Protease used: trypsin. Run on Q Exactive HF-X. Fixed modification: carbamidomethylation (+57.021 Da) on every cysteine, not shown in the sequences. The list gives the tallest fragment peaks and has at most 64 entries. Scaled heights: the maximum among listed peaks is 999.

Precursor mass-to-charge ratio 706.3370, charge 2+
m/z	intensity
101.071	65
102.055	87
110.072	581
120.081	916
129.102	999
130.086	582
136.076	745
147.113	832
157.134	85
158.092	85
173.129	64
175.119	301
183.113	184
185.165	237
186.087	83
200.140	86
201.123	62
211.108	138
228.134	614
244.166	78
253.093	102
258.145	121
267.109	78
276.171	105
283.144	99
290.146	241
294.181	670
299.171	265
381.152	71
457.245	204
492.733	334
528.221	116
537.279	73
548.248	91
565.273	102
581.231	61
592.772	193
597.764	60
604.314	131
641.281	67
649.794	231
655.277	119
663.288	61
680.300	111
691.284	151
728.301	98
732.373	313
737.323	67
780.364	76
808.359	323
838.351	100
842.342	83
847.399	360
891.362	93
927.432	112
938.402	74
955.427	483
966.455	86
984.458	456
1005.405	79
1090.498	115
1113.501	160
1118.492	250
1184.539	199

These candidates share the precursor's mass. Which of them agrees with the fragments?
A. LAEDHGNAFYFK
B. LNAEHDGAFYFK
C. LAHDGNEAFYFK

LNAEHDGAFYFK (B).

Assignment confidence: very strong, 99%
What each peak is: y1 147.11; y2 294.18; y3 457.25; y4 604.31; y6 732.37; y7 847.40; y8 984.46; y8++ 492.73; y9 1113.50; y10 1184.54; y10++ 592.77; y11++ 649.79; b2 228.13; b3 299.17; b5 565.27; b6 680.30; b7 737.32; b8 808.36; b9 955.43; b10 1118.49; y1-H2O 129.10; y1-NH3 130.09; y2-H2O 276.17; y8-H2O 966.46; y11-NH3++ 641.28; b2-NH3 211.11; b5-NH3 548.25; b9-NH3 938.40; a2 200.14; a5 537.28; a8 780.36; a9 927.43; a10 1090.50; internal NA-CO 158.09; internal NA 186.09; internal HD 253.09; internal EH 267.11; internal HDGA 381.15; Imm-E 102.06; Imm-H 110.07; Imm-F 120.08; Imm-Y 136.08